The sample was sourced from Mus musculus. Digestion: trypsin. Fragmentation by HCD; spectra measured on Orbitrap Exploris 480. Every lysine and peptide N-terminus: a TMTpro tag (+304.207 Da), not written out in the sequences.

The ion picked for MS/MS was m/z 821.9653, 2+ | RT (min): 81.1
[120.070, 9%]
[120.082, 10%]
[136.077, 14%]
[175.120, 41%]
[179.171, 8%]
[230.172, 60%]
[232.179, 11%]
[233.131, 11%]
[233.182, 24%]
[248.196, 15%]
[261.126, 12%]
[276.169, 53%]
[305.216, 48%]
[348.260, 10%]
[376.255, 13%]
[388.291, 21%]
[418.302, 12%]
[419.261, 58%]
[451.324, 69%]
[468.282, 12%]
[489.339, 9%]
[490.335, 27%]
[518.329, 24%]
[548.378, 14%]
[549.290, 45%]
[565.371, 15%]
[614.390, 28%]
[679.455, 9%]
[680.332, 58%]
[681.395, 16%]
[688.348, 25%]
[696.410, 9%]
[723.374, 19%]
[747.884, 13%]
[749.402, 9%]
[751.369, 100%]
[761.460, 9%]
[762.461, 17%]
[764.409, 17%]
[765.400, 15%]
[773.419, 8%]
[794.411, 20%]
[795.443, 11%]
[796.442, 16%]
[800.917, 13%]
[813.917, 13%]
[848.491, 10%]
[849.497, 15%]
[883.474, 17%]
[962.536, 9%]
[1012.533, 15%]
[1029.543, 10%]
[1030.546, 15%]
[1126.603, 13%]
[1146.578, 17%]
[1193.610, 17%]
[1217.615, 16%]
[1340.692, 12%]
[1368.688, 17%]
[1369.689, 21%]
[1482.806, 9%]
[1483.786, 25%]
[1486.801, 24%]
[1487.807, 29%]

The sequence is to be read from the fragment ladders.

For precursor m/z 821.9653 and charge 2+: neutral mass 1641.916 Da.

y ladder (C-terminus first), start = water + proton (19.018):
y1 451.324: +432.306 = K(+304.21)
y2 614.390: +163.066 = Y
y3 761.460: +147.070 = F
y4 848.491: +87.031 = S
y5 962.536: +114.045 = N
From the end of the y ladder to the whole peptide (MH+): 680.39 = a stretch of undetermined residues

b ladder as read from the N-terminus, with a proton (1.007) as the base:
b1 419.261: +418.254 = N with the terminal +304.21
b2 518.329: +99.068 = V
b3 681.395: +163.066 = Y
b4 795.443: +114.048 = N
b6 1029.543: +234.100 = a gap that could be A + Y, or F + S, or H + P
The last b ion falls 595.37 short of MH+ minus water, which corresponds to a gap that could be K(+304.21) + Y

Peptide matched to the spectrum: NVYNSFYK, computed mass 1641.901 Da.

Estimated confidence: confident, 99%
Explained peaks: 451.324 is y1 +K; 614.390 is y2 +Y; 761.460 is y3 +F; 848.491 is y4 +S; 962.536 is y5 +N; 419.261 is b1 +N; 518.329 is b2 +V; 681.395 is b3 +Y; 795.443 is b4 +N; 1029.543 is b6 +SF; 490.335 is a2; 120.082 is F immonium; 136.077 is Y immonium; 305.216 is cleaved tag